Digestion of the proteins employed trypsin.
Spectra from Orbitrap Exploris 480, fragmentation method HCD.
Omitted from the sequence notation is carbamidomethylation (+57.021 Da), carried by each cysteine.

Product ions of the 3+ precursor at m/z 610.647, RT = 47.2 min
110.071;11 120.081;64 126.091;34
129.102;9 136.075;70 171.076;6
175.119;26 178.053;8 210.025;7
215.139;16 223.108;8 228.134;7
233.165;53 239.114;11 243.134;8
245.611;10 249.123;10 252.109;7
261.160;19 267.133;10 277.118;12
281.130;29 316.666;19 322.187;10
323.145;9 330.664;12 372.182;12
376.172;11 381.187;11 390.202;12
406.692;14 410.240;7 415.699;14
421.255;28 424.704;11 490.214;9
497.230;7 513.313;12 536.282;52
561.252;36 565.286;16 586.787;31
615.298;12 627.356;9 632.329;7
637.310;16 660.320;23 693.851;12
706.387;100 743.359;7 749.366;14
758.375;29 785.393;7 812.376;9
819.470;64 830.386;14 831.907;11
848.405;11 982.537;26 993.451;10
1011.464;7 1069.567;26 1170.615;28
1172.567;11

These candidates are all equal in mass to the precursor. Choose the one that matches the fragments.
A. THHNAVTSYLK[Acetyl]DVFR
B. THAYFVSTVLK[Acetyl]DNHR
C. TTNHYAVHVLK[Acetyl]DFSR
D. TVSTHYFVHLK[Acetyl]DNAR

A, THHNAVTSYLK[Acetyl]DVFR.

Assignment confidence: fairly high
Fragment annotation: imm(H) 110.071, imm(F) 120.081, imm(K(ac)-NH3) 126.091, imm(Y) 136.075, y1 175.119, b2 239.114, b4 2+ 245.611, internal HN 252.109, b5 2+ 281.130, y2 322.187, internal HNA 323.145, b6 2+ 330.664, b7-H2O 2+ 372.182, b3 376.172, b7 2+ 381.187, y6 2+ 410.240, b8-H2O 2+ 415.699, y3 421.255, b8 2+ 424.704, b4 490.214, b9-H2O 2+ 497.230, y4 536.282, b5 561.252, a6 632.329, b6 660.320, y5 706.387, b7-H2O 743.359, y6 819.470, b8-H2O 830.386, b8 848.405, y7 982.537, b9-H2O 993.451, b9 1011.464, y8 1069.567, y9 1170.615